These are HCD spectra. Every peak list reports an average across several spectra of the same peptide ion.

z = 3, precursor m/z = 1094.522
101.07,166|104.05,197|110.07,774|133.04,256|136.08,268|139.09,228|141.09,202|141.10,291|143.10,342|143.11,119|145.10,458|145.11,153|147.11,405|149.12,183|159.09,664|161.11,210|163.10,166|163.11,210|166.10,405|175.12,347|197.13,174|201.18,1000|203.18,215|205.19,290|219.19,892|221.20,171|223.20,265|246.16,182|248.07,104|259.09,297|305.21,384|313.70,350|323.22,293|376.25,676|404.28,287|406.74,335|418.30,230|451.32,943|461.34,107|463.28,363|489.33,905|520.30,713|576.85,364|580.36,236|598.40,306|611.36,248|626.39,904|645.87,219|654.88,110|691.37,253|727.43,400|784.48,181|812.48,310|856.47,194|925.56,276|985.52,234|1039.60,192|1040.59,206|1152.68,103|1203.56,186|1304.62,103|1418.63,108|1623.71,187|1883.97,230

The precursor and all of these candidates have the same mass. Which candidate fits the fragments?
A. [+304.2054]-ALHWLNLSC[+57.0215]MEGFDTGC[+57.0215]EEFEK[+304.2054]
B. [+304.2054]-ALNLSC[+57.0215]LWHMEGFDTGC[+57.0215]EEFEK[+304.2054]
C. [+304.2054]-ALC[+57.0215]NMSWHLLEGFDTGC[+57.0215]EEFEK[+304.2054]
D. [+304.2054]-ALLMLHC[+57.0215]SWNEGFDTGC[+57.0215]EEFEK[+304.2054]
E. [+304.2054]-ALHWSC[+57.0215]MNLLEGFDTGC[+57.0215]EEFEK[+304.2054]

Candidate A: [+304.2054]-ALHWLNLSC[+57.0215]MEGFDTGC[+57.0215]EEFEK[+304.2054]. Matched b and y fragment ions: 18 for A, 8 for B, 9 for C, 8 for D and 13 for E.

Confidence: confident
Peak labels: {"104.05": "Imm-M", "110.07": "Imm-H", "133.04": "Imm-C(cam)", "159.09": "Imm-W", "248.07": "internal SC[+57.0215]", "259.09": "internal EE", "305.21": "cleaved tag", "313.70": "b3++", "376.25": "b1", "406.74": "b4++", "451.32": "y1", "461.34": "a2", "463.28": "b5++", "489.33": "b2", "520.30": "b6++", "576.85": "b7++", "580.36": "y2", "598.40": "a3", "611.36": "b8-H2O++", "626.39": "b3", "691.37": "b9-H2O++", "727.43": "y3", "784.48": "a4", "812.48": "b4", "856.47": "y4", "925.56": "b5", "985.52": "y5", "1039.60": "b6", "1040.59": "b6 M+1", "1152.68": "b7", "1418.63": "y9"}